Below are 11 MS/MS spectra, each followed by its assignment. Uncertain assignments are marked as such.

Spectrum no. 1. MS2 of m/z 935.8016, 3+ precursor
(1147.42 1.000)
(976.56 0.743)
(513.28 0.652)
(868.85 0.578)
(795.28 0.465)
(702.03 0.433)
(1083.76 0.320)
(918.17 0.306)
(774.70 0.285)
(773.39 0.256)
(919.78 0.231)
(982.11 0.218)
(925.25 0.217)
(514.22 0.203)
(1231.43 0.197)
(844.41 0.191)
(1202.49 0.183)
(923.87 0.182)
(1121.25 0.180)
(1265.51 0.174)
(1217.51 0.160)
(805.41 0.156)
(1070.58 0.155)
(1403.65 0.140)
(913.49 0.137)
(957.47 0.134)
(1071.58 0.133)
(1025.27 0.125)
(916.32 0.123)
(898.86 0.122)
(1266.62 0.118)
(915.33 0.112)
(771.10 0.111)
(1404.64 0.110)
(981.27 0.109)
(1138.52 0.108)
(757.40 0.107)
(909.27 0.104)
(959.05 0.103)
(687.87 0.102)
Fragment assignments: nothing assigned
Proposed peptide: no peptide assigned

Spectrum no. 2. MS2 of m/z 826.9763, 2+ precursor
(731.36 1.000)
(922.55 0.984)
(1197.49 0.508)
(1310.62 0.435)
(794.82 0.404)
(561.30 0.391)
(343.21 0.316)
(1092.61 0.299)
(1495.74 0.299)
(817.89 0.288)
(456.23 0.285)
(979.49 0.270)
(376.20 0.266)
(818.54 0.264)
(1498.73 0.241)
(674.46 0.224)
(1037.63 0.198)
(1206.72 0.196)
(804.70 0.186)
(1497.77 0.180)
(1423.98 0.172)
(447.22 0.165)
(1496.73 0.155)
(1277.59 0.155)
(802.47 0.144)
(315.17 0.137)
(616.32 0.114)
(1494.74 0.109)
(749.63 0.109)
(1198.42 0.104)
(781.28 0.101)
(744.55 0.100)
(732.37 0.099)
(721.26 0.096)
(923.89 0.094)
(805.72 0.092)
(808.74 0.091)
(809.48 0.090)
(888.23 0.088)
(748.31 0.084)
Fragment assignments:
315.17,a1
343.21,b1
376.20,y1
447.22,y2
456.23,b2
561.30,y3
616.32,b3
674.46,y4
731.36,b4
732.37,b4 M+1
817.89,parent-18^2
922.55,y6
979.49,b6
1037.63,y7
1092.61,b7
1197.49,y8
1198.42,y8 M+1
1206.72,b8
1277.59,b9
1310.62,y9
Proposed peptide: [TMT6plex]-LIC[Carbamidomethyl]DTFINAK[TMT6plex], almost certain, 99%
Error: +0.4 ppm; Protein match: GTPase-activating protein GYP6 (GYP6, P32806)

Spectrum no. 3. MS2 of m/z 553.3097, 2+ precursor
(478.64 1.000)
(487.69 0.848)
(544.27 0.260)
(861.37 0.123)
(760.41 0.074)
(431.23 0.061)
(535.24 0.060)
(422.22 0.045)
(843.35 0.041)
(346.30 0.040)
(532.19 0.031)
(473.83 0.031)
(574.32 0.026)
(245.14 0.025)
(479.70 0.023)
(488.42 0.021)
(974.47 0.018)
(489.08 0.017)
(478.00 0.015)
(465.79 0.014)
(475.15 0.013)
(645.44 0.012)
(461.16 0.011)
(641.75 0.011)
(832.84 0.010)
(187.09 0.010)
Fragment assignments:
245.14,y2
346.30,y3
461.16,b2
532.19,y5
544.27,parent-18^2
574.32,b3
760.41,b5
843.35,b6-18
861.37,b6
974.47,b7
Proposed peptide: [TMT6plex]-C[Carbamidomethyl]ALGETLL, almost certain, 99%
Error: -0.3 ppm; Protein match: Arginase (CAR1, P00812)

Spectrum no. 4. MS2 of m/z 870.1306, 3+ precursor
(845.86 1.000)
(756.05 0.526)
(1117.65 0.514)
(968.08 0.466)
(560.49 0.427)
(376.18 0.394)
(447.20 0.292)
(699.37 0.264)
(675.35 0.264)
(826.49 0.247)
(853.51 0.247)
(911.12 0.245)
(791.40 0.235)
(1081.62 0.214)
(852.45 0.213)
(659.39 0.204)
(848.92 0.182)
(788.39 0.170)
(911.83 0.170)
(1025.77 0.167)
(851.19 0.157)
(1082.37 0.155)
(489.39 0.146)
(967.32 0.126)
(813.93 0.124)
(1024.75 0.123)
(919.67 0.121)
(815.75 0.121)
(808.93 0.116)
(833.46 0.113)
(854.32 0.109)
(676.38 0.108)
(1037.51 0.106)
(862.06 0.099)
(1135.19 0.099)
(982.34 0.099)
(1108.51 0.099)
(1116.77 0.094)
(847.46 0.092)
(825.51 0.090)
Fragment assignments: nothing assigned
Proposed peptide: unknown

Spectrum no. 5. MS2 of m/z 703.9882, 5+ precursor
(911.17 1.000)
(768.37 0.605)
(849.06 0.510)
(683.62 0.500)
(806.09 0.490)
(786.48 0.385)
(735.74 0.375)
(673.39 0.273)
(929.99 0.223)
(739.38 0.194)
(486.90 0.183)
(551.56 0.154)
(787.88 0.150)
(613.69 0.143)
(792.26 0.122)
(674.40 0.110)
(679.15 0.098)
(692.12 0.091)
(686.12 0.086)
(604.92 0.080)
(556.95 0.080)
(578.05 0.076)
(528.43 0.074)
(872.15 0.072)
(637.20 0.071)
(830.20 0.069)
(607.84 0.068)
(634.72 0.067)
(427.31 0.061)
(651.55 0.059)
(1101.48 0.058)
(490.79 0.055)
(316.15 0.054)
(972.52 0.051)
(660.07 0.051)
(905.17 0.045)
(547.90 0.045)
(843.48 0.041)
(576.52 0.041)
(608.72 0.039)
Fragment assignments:
316.15,y3-17
486.90,b6^2
551.56,b7^2
578.05,y8^2
673.39,b4
674.40,b4 M+1
692.12,y10^2
735.74,y11^2
739.38,y15^3
768.37,y16^3 or b5-18
786.48,b5
792.26,y12^2
806.09,y17^3
830.20,b10^2
849.06,y18^3
872.15,y13^2
911.17,y19^3
972.52,b6
1101.48,b7
Proposed peptide: [TMT6plex]-LSNEIWELSK[TMT6plex]DC[Carbamidomethyl]ISDLVLK[TMT6plex]HDASR, almost certain, 99%
Error: -0.5 ppm; Protein match: Pumilio homology domain family member 6 (PUF6, Q04373)

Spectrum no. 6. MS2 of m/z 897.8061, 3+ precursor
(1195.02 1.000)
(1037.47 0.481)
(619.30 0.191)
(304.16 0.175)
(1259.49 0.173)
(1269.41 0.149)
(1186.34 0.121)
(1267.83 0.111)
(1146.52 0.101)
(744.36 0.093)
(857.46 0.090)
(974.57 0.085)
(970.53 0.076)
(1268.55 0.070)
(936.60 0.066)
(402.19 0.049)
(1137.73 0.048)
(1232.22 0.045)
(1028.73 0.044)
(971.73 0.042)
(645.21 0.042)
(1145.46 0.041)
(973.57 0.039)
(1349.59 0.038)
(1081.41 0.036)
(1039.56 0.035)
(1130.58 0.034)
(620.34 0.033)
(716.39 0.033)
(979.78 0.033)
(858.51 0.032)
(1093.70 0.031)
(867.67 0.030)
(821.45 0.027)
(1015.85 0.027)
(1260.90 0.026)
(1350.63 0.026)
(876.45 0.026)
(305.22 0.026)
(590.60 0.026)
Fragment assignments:
304.16,y2
619.30,y5
620.34,y5 M+1
645.21,b4
744.36,b5
821.45,y7
857.46,b6
858.51,b6 M+1
970.53,b7
971.73,b7 M+1
974.57,y15^2
979.78,b14^2
1037.47,b15^2
1093.70,b16^2
1130.58,b8
1145.46,y18^2
1186.34,b18-17^2
1195.02,b18^2
1259.49,b19^2
1349.59,y10
1350.63,y10 M+1
Proposed peptide: [TMT6plex]-GDENVILC[Carbamidomethyl]IVGNK[TMT6plex]SDLSDER, almost certain, 99%
Error: +0.5 ppm; Protein match: GTP-binding protein YPT6 (YPT6, Q99260)

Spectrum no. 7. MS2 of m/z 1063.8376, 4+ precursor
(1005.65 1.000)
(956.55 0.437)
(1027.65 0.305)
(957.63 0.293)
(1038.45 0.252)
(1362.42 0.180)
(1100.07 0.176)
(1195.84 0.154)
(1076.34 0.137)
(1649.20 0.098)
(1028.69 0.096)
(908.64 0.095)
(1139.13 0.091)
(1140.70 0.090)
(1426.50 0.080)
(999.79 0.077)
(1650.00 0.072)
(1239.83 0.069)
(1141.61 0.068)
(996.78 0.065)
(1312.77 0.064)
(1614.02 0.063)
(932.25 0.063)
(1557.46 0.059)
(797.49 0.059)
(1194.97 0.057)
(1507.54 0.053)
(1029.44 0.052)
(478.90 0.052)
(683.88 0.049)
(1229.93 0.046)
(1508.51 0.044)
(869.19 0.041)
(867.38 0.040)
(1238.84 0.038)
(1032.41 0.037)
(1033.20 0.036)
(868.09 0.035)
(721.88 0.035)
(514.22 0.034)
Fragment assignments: nothing assigned
Proposed peptide: no peptide assigned

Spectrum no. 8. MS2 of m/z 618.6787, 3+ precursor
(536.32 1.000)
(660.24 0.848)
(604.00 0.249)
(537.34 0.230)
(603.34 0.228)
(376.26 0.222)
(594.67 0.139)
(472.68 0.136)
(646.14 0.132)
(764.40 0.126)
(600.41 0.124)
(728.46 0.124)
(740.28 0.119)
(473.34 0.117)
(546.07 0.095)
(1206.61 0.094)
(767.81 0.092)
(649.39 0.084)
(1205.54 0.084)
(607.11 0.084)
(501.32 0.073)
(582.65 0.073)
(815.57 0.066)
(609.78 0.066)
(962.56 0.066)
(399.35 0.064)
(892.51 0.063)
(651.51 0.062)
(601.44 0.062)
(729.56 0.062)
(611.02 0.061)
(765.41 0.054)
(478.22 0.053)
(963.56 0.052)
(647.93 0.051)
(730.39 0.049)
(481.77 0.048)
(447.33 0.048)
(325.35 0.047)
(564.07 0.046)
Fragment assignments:
325.35,y3^2
376.26,y1
399.35,b6-18^2
472.68,b7-18^2
473.34,a3
481.77,b7^2
501.32,b3
536.32,y2
537.34,y2 M+1
546.07,b8^2
564.07,y7^2
600.41,b4
601.44,b4 M+1
603.34,b9^2
649.39,y3
660.24,b10^2
728.46,b5
729.56,b5 M+1
740.28,b11^2
764.40,y4
765.41,y4 M+1
815.57,b6
892.51,y5
962.56,b7
1205.54,b9
Proposed peptide: [TMT6plex]-TGIVQSFQDIC[Carbamidomethyl]K[TMT6plex], almost certain, 99%
Error: +1.1 ppm; Protein match: AMP deaminase (AMD1, P15274)

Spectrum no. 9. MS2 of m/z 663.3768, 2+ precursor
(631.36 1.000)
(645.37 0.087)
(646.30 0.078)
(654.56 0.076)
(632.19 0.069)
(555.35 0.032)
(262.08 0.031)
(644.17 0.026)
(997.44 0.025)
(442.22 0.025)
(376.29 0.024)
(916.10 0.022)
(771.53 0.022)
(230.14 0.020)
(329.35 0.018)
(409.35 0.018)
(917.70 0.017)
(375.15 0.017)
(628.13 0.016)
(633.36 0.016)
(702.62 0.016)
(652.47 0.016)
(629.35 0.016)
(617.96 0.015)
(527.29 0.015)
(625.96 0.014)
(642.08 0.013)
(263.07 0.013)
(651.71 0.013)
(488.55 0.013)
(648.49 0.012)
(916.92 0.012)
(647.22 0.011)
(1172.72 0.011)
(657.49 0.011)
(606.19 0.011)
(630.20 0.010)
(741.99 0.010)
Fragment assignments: nothing assigned
Proposed peptide: unknown

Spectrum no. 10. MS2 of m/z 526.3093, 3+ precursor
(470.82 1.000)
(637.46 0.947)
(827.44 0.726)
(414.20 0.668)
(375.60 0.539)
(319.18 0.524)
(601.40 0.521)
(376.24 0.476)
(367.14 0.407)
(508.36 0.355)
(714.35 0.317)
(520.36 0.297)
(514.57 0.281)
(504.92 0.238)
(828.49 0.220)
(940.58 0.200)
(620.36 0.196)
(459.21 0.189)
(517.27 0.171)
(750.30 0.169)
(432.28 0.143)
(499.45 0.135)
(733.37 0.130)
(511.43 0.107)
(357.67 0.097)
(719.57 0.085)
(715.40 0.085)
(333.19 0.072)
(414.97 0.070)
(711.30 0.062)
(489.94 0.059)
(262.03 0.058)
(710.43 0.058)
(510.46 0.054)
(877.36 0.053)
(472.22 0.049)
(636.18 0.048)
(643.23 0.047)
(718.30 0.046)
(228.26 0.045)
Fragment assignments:
262.03,y2^2
319.18,y3^2
357.67,b5^2
375.60,y4^2
376.24,y1
414.20,b2 or b6^2
432.28,y5^2
470.82,b7^2
520.36,parent-18^3
601.40,b9^2
620.36,y3-17
637.46,y3
643.23,b4
714.35,b5
715.40,b5 M+1
733.37,y4-17
750.30,y4
827.44,b6
828.49,b6 M+1
940.58,b7
Proposed peptide: [TMT6plex]-ALDNALINM[Oxidation]K[TMT6plex], almost certain, 99%
Error: +0.0 ppm; Protein match: Glycogen phosphorylase (GPH1, P06738)

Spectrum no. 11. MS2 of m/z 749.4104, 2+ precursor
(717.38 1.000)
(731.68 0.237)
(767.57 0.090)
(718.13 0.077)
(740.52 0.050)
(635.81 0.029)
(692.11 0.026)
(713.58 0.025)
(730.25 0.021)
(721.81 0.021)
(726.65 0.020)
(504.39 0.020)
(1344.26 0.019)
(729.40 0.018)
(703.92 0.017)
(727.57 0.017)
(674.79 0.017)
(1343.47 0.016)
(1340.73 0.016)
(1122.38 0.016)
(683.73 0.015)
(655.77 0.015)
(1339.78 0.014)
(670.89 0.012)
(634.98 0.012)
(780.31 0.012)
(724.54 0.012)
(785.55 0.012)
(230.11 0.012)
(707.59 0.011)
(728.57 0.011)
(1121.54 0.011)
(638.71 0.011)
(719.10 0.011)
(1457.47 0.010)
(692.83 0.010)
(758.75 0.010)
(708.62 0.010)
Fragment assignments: nothing assigned
Proposed peptide: no reliable match

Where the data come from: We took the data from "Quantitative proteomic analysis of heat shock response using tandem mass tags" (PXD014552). Species sampled: Saccharomyces cerevisiae. Fragments were measured at unit resolution, so match them within 0.5 m/z.